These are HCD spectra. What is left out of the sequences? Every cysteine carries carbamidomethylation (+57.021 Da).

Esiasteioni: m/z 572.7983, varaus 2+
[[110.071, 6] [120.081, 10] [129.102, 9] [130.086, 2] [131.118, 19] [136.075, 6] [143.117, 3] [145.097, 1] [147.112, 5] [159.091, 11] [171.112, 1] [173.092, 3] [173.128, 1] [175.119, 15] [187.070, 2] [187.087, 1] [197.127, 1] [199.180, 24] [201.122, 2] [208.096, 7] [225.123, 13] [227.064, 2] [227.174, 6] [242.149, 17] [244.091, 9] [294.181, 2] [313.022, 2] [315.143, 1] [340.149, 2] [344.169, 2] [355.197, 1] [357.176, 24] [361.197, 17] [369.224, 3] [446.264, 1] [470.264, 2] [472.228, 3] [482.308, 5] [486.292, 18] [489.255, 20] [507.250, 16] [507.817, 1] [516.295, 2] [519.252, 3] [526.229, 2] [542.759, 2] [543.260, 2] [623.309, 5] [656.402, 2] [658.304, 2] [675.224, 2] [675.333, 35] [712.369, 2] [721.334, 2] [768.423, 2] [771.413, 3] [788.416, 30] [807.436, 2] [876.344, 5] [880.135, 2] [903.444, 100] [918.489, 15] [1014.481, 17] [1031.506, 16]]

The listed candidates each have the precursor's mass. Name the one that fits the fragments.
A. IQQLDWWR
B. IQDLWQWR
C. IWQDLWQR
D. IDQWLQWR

B; IQDLWQWR. A count of matched b and y ions gives 5 for A, 10 for B, 4 for C and 7 for D.

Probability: 99%
Explained peaks:
- 175.119: y1
- 361.197: y2
- 489.255: y3
- 675.333: y4
- 788.416: y5
- 903.444: y6
- 1031.506: y7
- 242.149: b2
- 357.176: b3
- 470.264: b4
- 344.169: y2-NH3
- 472.228: y3-NH3
- 658.304: y4-NH3
- 1014.481: y7-NH3
- 507.250: y7-H2O²⁺
- 225.123: b2-NH3
- 340.149: b3-NH3
- 244.091: int. QD
- 315.143: int. WQ
- 159.091: immonium W